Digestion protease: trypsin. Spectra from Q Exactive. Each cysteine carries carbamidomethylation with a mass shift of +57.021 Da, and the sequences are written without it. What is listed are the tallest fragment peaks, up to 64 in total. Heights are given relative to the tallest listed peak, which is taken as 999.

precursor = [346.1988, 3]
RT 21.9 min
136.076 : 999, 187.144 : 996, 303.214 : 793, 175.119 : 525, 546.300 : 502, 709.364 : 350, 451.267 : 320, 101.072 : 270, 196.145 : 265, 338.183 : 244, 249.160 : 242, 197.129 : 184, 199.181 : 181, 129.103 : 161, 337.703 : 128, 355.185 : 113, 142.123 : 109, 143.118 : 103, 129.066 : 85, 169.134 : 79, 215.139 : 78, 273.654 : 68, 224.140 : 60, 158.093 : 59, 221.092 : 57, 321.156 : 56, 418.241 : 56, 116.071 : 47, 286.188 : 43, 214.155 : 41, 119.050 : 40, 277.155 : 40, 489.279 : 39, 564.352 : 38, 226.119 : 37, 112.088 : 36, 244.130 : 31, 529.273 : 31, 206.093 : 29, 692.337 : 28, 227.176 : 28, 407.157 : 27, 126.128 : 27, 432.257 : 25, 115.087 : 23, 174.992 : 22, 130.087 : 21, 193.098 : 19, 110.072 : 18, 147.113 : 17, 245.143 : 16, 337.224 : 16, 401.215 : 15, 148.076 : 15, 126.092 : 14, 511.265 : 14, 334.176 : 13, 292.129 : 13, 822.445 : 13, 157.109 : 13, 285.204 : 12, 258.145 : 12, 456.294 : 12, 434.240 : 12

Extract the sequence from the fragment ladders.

The precursor ion (m/z 346.1988, charge 3+) has a neutral mass of 1035.575 Da.

Here is the y series, read from the C-terminus and starting from water plus a proton (19.018):
y1 175.119: +156.101 = R
y2 303.214: +128.095 = K
y3 418.241: +115.027 = possibly D
y4 489.279: +71.038 = A
y5 546.300: +57.021 = G
y6 709.364: +163.064 = Y
y7 822.445: +113.081 = L/I
Spacing between the final y ion and MH+: 214.14 = maybe L/I + T; order not shown

Putting the steps together: {214.14}LYGA{115.027}KR. This is not a full sequence. Each L may be isoleucine.

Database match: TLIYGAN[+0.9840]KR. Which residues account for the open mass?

Gap 214.14 -> TL (214.132)
Gap 115.027 -> N[+0.9840] (115.027)
Calculated mass 1035.571 Da; observed 1035.575 Da.

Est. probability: 99%
Assignments: internal GA-CO = 101.07, imm(R-NH3) = 112.09, internal GA = 129.07, imm(Y) = 136.08, y1-H2O = 157.11, y1-NH3 = 158.09, y1 = 175.12, a2 = 187.14, internal YG-CO = 193.10, b2-H2O = 197.13, internal LI-CO = 199.18, b2 = 215.14, internal YG = 221.09, internal LI = 227.18, internal N[+0.9840]K = 244.13, y4 2+ = 245.14, internal IY-CO = 249.16, y5 2+ = 273.65, internal IY = 277.16, y2-H2O = 285.20, y2-NH3 = 286.19, internal YGA = 292.13, y2 = 303.21, internal IYG = 334.18, y6 2+ = 355.19, y3-NH3 = 401.22, internal YGAN[+0.9840] = 407.16, y3 = 418.24, y4 = 489.28, y5-NH3 = 529.27, y5 = 546.30, y6-NH3 = 692.34, y6 = 709.36, y7 = 822.45